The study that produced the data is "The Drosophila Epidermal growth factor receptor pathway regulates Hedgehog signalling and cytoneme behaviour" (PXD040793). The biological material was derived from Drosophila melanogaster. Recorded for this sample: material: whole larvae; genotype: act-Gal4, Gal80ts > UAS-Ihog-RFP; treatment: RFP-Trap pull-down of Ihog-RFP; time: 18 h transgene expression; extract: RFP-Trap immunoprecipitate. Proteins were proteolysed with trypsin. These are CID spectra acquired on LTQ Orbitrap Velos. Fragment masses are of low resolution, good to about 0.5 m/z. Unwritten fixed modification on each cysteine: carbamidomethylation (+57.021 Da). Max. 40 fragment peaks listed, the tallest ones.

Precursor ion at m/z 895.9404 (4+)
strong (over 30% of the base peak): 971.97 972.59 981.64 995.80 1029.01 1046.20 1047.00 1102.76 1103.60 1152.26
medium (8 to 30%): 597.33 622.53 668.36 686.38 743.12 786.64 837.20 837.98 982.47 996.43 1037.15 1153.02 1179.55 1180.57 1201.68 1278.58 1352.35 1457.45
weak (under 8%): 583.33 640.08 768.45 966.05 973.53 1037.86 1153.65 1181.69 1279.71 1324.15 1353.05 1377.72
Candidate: APESLVAPLGDEVVLECETSLQPERFEWSHR - 90%
Elemental formula: C157H242N42O52S; Mass error: +0.6 ppm; Backbone bonds with an ion: 13 of 30; Protein match: Interference hedgehog (ihog, Q9VM64); Residues: 58-88; Protein's organism: Drosophila melanogaster; Order not shown by the fragments: A1-V6, P8-L9, G10-E12, C17-E18, P23-R31
Fragment assignments: 597.33 b6+; 622.53 y9++; 668.36 b7+; 686.38 y10++; 743.12 y11++; 768.45 y18+++; 786.64 y12++; 837.20 y13++; 971.97 y24+++; 972.59 y15-H2O++; 981.64 y15++; 995.80 y25+++; 996.43 b19-H2O++; 1037.15 y16-H2O++; 1046.20 y16++; 1102.76 y17++; 1152.26 y18++; 1179.55 b12+; 1180.57 b12+ isotope; 1201.68 y19++; 1278.58 b13+; 1279.71 b13+ isotope; 1352.35 y22++; 1377.72 b14+; 1457.45 y24++